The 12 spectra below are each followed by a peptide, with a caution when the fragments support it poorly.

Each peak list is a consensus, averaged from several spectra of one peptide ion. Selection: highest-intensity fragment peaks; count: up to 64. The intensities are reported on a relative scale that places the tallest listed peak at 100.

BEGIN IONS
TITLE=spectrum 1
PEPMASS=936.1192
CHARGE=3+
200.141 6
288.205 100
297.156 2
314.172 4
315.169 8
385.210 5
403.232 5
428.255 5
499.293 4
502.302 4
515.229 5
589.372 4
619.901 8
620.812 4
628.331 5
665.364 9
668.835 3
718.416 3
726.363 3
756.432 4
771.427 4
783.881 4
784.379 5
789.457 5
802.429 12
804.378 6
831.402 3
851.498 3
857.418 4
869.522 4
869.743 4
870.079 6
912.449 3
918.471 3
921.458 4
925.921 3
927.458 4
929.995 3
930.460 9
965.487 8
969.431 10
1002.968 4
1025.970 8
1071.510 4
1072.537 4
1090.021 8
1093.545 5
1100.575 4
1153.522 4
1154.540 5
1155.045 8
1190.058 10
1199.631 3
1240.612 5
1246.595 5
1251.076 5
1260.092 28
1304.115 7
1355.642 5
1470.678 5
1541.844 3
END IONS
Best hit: AKDLAEKLSNEHDDFQYHYVDIR [firm, 99%]
Assignments:
b2 200.141
y2 288.205
b3-H2O 297.156
LAE internal 314.172
b3 315.169
y3 403.232
b4 428.255
b5 499.293
y4 502.302
HYVD internal 515.229
y9²⁺ 620.812
b6 628.331
y5 665.364
b13²⁺ 726.363
b7 756.432
b14²⁺ 783.881
b14²⁺ M+1 784.379
y6 802.429
y12²⁺ 804.378
y20³⁺ 831.402
b8-H2O 851.498
b15²⁺ 857.418
b8 869.522
y21³⁺ 869.743
y21³⁺ M+1 870.079
b16-H2O²⁺ 912.449
b16²⁺ 921.458
y14²⁺ 925.921
parent-NH3³⁺ 930.460
y7 965.487
y15²⁺ 969.431
b17²⁺ 1002.968
y16²⁺ 1025.970
b18²⁺ 1071.510
y17²⁺ 1090.021
y8 1093.545
y18²⁺ 1154.540
y18²⁺ M+1 1155.045
y19²⁺ 1190.058
b11 1199.631
y9 1240.612
y20²⁺ 1246.595
b21-H2O²⁺ 1251.076
b21²⁺ 1260.092
y21²⁺ 1304.115
y10 1355.642
y11 1470.678

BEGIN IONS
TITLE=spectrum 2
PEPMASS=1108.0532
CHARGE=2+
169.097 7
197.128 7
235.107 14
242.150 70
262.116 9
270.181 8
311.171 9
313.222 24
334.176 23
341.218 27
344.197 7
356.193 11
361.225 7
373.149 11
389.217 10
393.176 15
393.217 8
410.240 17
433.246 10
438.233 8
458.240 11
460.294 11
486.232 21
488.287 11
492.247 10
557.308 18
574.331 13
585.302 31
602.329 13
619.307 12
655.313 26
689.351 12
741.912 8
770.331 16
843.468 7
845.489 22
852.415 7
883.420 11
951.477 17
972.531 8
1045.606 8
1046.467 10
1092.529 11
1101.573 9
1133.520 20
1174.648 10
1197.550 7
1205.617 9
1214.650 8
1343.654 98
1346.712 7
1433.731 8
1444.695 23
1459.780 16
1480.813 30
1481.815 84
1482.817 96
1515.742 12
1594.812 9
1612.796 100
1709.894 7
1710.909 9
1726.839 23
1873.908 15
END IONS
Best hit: AGLVFN(+0.98)PATPLSYLDYVMDK [firm, 99%]
Species: Escherichia coli
Assignments:
PA internal 169.097
b3 242.150
GLV internal 270.181
a4 313.222
b4 341.218
y3 393.176
a5 460.294
b5 488.287
y4 492.247
PLSYL internal 574.331
b6-H2O 585.302
y5 655.313
PLSYLD internal 689.351
y6 770.331
y7 883.420
b10-H2O 951.477
y9 1133.520
y11 1343.654
y12 1444.695
y13 1515.742
y14 1612.796

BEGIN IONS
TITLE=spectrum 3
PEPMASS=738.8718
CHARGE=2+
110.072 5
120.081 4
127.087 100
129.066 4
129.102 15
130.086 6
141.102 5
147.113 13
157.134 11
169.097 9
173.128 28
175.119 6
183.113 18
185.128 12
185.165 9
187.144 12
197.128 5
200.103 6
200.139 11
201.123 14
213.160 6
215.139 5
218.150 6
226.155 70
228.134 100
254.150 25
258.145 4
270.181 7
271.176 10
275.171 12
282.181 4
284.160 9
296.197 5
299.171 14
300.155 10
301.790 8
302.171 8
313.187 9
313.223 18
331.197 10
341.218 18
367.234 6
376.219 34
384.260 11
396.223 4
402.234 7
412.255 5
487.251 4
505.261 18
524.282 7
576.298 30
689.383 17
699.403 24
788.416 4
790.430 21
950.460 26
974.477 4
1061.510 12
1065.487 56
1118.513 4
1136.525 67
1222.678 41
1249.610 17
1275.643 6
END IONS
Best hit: AGVLADC(+57.02)TLAETGAK [firm, 99%]
Species: Escherichia coli
Assignments:
b2 129.066
y1-H2O 129.102
y1-NH3 130.086
y1 147.113
LA-CO internal 157.134
LA internal 185.128
VL-CO internal 185.165
TL-CO internal 187.144
TL-H2O internal 197.128
a3 200.139
y2-NH3 201.123
VL internal 213.160
TL internal 215.139
y2 218.150
b3 228.134
y3-NH3 258.145
GVL internal 270.181
y3 275.171
LAD internal 300.155
a4 313.223
b4 341.218
y4 376.219
a5 384.260
b5 412.255
y5-H2O 487.251
y5 505.261
y6 576.298
y7 689.383
y8 790.430
y9 950.460
y10 1065.487
y11-H2O 1118.513
y11 1136.525
y12 1249.610

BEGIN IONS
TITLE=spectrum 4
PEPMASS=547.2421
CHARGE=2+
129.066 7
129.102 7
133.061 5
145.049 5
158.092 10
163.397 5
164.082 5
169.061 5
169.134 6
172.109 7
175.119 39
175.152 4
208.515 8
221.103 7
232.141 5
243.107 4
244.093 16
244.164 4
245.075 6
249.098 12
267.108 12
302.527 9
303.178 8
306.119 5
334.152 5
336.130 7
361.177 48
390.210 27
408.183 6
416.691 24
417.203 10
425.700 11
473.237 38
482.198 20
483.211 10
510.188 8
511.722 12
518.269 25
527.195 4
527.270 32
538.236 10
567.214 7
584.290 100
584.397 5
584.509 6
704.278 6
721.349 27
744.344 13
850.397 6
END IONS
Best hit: AGDEHGHSQR [firm, 99%]
Assignments:
b2 129.066
y1-NH3 158.092
y1 175.119
b3 244.093
DE internal 245.075
EH-H2O internal 249.098
EH internal 267.108
y2 303.178
y6²⁺ 361.177
y3 390.210
y7-H2O²⁺ 416.691
y7²⁺ 425.700
a5 482.198
y8²⁺ 483.211
b5 510.188
y9²⁺ 511.722
y4 527.270
parent-H2O²⁺ 538.236
b6 567.214
y5 584.290
b7 704.278
y6 721.349
y7 850.397

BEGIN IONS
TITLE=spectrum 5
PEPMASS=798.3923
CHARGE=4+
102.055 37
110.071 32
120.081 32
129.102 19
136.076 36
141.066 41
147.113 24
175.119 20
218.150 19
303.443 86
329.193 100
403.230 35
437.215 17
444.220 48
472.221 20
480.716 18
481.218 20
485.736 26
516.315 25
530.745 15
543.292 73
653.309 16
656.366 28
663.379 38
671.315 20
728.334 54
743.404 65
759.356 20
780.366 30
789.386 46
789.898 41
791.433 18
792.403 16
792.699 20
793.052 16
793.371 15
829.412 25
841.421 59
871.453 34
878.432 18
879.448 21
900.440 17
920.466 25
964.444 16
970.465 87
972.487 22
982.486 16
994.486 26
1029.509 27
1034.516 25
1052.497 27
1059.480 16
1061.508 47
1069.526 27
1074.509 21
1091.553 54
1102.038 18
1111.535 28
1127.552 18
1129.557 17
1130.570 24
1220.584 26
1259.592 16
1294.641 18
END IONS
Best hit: ALHDSFGIEVGTM(+15.99)TTIHAYTGTQSLVDGPR [firm, 99%]
Assignments:
Imm-E 102.055
Imm-H 110.071
Imm-F 120.081
Imm-Y 136.076
y1 175.119
y3 329.193
b4 437.215
y4 444.220
b9²⁺ 485.736
y5 543.292
b6-H2O 653.309
y6 656.366
b6 671.315
b7 728.334
y7 743.404
b8 841.421
y8 871.453
y17-NH3²⁺ 900.440
b9 970.465
y18²⁺ 982.486
y20-CH4SO²⁺ 1029.509
y20-H2O²⁺ 1052.497
y20²⁺ 1061.508
b10 1069.526
y21-H2O²⁺ 1102.038
y11 1130.570
b24-NH3²⁺ 1259.592

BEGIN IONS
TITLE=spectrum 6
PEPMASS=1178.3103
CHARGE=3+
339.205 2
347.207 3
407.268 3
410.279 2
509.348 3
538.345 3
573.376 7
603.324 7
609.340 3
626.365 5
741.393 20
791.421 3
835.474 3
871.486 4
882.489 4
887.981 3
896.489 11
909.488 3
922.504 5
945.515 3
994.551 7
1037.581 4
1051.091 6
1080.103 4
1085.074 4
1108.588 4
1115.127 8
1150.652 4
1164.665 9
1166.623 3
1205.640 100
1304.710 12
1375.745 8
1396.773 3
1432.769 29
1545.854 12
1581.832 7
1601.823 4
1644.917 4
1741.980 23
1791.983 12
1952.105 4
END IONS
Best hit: AKVNNVDPAKLQESSPLPVLGAVPWSFDLIATR [firm, 99%]
Species: Escherichia coli
Assignments:
y3 347.207
PLPV internal 407.268
PAKL internal 410.279
PAKLQ internal 538.345
y5 573.376
y10²⁺ 603.324
b6-NH3 609.340
b6 626.365
b7 741.393
b15²⁺ 791.421
y7 835.474
y16²⁺ 871.486
b17-NH3²⁺ 887.981
b17²⁺ 896.489
b9 909.488
y8 922.504
b19²⁺ 994.551
b10 1037.581
b20²⁺ 1051.091
y9 1108.588
b22²⁺ 1115.127
b23²⁺ 1164.665
y10 1205.640
y11 1304.710
y12 1375.745
y26²⁺ 1396.773
y13 1432.769
y14 1545.854
b15 1581.832
y15 1644.917
y16 1741.980
b17 1791.983
y18 1952.105

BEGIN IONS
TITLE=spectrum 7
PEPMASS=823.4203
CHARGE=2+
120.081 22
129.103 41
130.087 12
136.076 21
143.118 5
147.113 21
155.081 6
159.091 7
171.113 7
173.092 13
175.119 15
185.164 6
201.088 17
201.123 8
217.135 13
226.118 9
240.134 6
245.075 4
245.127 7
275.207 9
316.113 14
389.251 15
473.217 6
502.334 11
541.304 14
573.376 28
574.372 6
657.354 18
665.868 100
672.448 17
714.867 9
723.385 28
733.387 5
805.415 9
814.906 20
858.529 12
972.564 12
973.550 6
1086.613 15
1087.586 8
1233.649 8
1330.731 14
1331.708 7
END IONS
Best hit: AEDPFNNWVALNKK [firm, 99%]
Species: Escherichia coli
Assignments:
Imm-F 120.081
y1-H2O 129.103
y1-NH3 130.087
VA-CO internal 143.118
y1 147.113
Imm-W 159.091
VA internal 171.113
a2 173.092
b2 201.088
PF-CO internal 217.135
ED internal 245.075
PF internal 245.127
y2 275.207
b3 316.113
y3 389.251
PFNN internal 473.217
y4 502.334
y5 573.376
y5 M+1 574.372
y11-NH3²⁺ 657.354
y11²⁺ 665.868
y6 672.448
y12-NH3²⁺ 714.867
y12²⁺ 723.385
parent-NH3²⁺ 814.906
y7 858.529
y8 972.564
y9 1086.613
y10 1233.649
y11 1330.731

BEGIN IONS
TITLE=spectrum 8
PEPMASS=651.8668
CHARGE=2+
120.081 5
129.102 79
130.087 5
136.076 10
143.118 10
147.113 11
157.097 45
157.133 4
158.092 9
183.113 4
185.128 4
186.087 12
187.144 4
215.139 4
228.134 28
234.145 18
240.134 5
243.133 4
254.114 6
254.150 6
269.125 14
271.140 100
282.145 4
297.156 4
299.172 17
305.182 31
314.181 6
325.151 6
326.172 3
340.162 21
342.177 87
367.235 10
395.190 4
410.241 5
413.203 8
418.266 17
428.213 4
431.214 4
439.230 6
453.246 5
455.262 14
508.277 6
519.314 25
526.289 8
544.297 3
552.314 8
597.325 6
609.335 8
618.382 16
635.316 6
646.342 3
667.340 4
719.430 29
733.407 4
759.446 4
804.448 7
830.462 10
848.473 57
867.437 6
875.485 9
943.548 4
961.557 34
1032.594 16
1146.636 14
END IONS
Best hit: AGLSVAADSLSAIK [good, 90%]
Species: Escherichia coli
Assignments:
y1-H2O 129.102
y1-NH3 130.087
y1 147.113
b5-H2O 410.241
y4 418.266
b7-H2O 552.314
y6 618.382
b8-H2O 667.340
y7 733.407
y8 804.448
y9 875.485

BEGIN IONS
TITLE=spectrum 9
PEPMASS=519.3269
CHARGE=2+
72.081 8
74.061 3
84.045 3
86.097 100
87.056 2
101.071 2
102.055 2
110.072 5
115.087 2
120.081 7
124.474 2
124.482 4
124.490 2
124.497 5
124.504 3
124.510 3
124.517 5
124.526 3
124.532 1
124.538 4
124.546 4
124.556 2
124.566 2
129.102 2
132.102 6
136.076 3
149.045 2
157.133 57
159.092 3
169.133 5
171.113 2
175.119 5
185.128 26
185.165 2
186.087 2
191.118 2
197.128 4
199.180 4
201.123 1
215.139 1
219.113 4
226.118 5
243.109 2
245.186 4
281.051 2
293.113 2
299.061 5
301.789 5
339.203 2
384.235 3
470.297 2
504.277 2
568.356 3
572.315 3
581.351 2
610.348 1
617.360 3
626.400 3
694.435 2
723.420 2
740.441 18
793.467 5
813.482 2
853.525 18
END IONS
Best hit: ALLNRPQLL [firm, 99%]
Species: Escherichia coli
Assignments:
Imm-Q-NH3 84.045
Imm-L/I 86.097
Imm-N 87.056
Imm-Q 101.071
y1 132.102
a2 157.133
b2 185.128
PQ internal 226.118
y2 245.186
PQL internal 339.203
LNR internal 384.235
y4 470.297
b5 568.356
y5 626.400
y6-NH3 723.420
y6 740.441
b7 793.467
y7 853.525

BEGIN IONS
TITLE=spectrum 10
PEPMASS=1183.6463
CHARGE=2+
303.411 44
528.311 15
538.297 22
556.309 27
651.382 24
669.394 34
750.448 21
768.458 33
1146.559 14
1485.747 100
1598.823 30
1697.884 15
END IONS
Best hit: AGSAVGILVLPLEGTETALTYYK [tentative, 60%]
Assignments:
a7 528.311
b7-H2O 538.297
b7 556.309
b8-H2O 651.382
b8 669.394
b9-H2O 750.448
b9 768.458
y10 1146.559
y13 1485.747
y14 1598.823
y15 1697.884

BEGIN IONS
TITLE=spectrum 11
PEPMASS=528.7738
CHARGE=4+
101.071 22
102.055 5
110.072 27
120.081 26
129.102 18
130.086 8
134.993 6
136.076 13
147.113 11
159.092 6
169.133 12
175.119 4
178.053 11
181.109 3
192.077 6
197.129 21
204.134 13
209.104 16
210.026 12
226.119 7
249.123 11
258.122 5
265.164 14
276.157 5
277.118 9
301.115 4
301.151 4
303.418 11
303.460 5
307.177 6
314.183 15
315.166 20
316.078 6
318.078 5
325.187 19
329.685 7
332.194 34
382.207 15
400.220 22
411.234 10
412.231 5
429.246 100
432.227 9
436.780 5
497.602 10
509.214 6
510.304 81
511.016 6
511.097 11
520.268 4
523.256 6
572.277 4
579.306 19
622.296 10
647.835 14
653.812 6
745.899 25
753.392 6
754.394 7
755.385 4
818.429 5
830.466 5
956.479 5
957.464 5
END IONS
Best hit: AHENGIPVHVWVDETRPR [good, 90%]
Assignments:
Imm-E 102.055
Imm-H 110.072
Imm-W 159.092
y1 175.119
a2 181.109
b2 209.104
y4²⁺ 265.164
ENG internal 301.115
y5²⁺ 329.685
NGIP internal 382.207
y10³⁺ 432.227
y12³⁺ 497.602
b5 509.214
y17⁴⁺ 511.016
y9²⁺ 579.306
b6 622.296
y10²⁺ 647.835
y12²⁺ 745.899
y6-H2O 755.385
b8 818.429

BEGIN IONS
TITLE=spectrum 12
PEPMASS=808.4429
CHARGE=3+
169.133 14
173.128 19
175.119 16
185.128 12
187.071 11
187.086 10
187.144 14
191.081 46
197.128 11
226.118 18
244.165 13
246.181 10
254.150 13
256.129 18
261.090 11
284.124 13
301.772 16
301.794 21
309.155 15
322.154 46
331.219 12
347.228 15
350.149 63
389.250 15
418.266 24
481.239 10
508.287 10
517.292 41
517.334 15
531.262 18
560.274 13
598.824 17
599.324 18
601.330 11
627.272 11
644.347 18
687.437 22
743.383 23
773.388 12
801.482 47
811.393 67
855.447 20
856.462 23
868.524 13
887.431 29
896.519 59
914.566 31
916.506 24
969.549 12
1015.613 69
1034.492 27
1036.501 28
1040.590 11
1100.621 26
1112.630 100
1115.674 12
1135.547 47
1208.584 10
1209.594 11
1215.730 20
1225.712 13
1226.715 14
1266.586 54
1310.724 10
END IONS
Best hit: AISVHSTDPQTATVTLNGLVATVK [firm, 99%]
Assignments:
b2 185.128
a3 244.165
y2 246.181
b3-H2O 254.150
y3 347.228
y4 418.266
b5 508.287
y5 517.334
b11-H2O²⁺ 560.274
y7 687.437
y8 801.482
b8 811.393
y9 914.566
y10 1015.613
b10 1036.501
b12 1208.584
b12 M+1 1209.594
y12 1215.730

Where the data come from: The analysed material came from Escherichia coli. For these spectra the fragmentation method was HCD.